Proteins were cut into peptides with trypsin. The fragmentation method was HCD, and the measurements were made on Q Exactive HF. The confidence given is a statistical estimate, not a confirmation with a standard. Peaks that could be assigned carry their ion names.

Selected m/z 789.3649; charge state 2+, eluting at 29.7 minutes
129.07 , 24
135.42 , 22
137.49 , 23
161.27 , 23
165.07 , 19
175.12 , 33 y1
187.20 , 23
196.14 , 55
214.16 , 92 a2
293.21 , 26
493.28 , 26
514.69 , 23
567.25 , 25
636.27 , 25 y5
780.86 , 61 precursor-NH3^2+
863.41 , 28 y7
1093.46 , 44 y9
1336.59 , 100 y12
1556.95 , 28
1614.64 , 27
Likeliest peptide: QISGVDDNLSENMR
Probability correct: 90%
PTMs: none | Formula: C62H104N20O26S | Calculated mass: 1576.7151 Da | Error: +0.1 ppm | Intensity explained: 53% | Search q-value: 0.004 | Peptide ends: one end was not made by the enzyme | Order not fixed by the main ion series: Q1-I2, S3-V5, N8-L9, S10-M13